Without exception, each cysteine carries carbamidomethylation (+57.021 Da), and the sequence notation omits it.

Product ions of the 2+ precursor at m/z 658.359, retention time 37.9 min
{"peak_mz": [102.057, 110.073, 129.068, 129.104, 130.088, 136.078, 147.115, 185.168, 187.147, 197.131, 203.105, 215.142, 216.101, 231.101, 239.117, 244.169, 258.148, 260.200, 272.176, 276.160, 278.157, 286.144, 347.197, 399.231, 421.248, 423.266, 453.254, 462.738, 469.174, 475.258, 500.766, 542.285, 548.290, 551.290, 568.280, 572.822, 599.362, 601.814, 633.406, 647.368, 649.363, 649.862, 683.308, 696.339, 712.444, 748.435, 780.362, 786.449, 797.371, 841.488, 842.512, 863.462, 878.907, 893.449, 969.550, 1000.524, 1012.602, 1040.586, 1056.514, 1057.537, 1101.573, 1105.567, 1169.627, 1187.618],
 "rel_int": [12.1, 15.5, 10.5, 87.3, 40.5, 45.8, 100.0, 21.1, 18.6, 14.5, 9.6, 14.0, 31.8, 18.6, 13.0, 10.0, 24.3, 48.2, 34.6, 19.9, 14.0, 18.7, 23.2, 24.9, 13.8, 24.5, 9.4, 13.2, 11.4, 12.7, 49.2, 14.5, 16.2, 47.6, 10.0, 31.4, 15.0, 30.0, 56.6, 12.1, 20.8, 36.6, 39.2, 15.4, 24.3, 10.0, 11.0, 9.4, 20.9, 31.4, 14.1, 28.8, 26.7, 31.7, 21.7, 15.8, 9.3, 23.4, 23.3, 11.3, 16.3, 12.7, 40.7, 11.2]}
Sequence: ITTHDDPIYLK
Confidence: almost certain
PTMs: none
Calculated monoisotopic mass: 1314.6820 Da
Backbone bonds with an ion: 10 of 10
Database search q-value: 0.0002
Residues whose order the peaks leave open: none
Labelled peaks:
- imm. H, 110.073
- y(1)-H2O, 129.104
- y(1)-NH3, 130.088
- imm. Y, 136.078
- y(1), 147.115
- a(2), 187.147
- b(2)-H2O, 197.131
- TT internal, 203.105
- b(2), 215.142
- TH internal, 239.117
- y(2), 260.200
- y(3), 423.266
- b(4), 453.254
- THDD internal, 469.174
- y(8)^2, 500.766
- y(9)-H2O^2, 542.285
- y(9)^2, 551.290
- b(5), 568.280
- y(10)^2, 601.814
- y(5), 633.406
- b(6), 683.308
- y(6), 748.435
- b(7), 780.362
- y(7), 863.462
- b(8), 893.449
- y(8), 1000.524
- b(9), 1056.514
- y(9), 1101.573
Likely interfering peptide: RLETVLEQAEK [z=2] - y(2) 276.160, y(3) 347.197, y(4) 475.258, b(5) 599.362, b(6) 712.444, b(7) 841.488, b(8) 969.550, b(9) 1040.586, b(10) 1169.627

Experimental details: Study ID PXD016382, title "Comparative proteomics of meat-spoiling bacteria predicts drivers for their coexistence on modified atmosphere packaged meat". Conditions of this sample: material: bacterial cells; medium: meat simulation medium; time: exponential growth phase. The digest was prepared with trypsin. Recorded with HCD fragmentation (instrument: Q Exactive HF-X).